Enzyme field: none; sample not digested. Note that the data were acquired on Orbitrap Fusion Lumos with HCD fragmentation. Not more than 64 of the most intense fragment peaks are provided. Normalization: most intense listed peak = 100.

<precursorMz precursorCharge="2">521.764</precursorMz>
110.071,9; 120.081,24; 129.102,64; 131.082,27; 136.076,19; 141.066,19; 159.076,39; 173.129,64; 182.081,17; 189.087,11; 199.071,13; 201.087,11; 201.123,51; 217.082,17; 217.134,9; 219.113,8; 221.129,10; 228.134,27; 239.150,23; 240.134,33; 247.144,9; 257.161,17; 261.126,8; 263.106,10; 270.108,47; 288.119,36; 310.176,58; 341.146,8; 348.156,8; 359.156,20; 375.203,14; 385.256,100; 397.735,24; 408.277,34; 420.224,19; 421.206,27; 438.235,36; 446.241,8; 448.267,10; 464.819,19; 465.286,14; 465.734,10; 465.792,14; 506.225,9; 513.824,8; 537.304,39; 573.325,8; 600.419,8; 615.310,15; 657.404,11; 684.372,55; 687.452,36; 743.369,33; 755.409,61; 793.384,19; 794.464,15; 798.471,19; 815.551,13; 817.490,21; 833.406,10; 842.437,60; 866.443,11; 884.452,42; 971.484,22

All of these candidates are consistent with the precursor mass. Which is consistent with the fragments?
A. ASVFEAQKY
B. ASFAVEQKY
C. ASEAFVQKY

C, namely ASEAFVQKY. b and y ions that find a matching peak: 6 for A, 6 for B and 12 for C.

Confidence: almost certain
Assigned peaks: {"182.08": "y1", "310.18": "y2", "438.24": "y3", "537.30": "y4", "684.37": "y5", "755.41": "y6", "884.45": "y7", "971.48": "y8", "159.08": "b2", "288.12": "b3", "359.16": "b4", "506.23": "b5", "420.22": "y3-H2O", "421.21": "y3-NH3", "866.44": "y7-H2O", "141.07": "b2-H2O", "270.11": "b3-H2O", "341.15": "b4-H2O", "131.08": "a2", "348.16": "internal-EAF", "375.20": "internal-FVQ", "446.24": "internal-AFVQ", "120.08": "F immonium", "136.08": "Y immonium"}